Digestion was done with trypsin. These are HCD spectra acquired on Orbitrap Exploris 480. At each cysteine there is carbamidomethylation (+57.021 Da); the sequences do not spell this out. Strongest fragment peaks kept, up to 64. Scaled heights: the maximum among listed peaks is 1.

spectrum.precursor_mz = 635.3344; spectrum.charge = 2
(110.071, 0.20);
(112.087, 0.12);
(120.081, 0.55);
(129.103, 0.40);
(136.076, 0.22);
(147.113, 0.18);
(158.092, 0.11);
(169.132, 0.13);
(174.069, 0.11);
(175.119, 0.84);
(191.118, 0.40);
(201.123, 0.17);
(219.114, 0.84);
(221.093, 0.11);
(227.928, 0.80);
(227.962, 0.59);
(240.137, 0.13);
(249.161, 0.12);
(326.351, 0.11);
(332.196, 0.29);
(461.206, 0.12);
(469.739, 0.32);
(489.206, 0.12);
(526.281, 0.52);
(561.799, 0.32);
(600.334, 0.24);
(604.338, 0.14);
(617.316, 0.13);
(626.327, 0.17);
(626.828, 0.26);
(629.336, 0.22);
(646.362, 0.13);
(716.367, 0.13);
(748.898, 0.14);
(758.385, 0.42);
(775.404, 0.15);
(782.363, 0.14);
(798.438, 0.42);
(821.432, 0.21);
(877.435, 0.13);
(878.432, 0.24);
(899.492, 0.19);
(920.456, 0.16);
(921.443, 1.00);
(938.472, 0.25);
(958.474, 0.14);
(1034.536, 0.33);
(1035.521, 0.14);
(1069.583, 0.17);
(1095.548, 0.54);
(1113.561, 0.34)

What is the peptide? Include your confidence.
FAIYETVRDR 0.99

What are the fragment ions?
y1+ (175.119) | y5+ (646.362) | y6+ (775.404) | y7+ (938.472) | y7++ (469.739) | y8++ (526.281) | y9++ (561.799) | b2+ (219.114) | b3+ (332.196) | b9+ (1095.548) | y1-NH3+ (158.092) | y5-NH3+ (629.336) | y6-NH3+ (758.385) | y7-H2O+ (920.456) | y7-NH3+ (921.443) | y8-NH3+ (1034.536) | a2+ (191.118) | p-H2O++ (626.327) | p-NH3++ (626.828) | internal TV (201.123) | immonium R-NH3 (112.087) | immonium F (120.081) | immonium Y (136.076)

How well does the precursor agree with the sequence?
Calculated m/z 635.3329 implies an error of +2.3 ppm.

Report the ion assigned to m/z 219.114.
The signal at m/z 219.114 corresponds to b2+, namely the first 2 residues (FA), charge 1+.

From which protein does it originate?
Mitochondrial dicarboxylate carrier (Slc25a10, A0AAX6RK40, Heterocephalus glaber), residues 79 to 88; number of other genes with the same peptide: 1.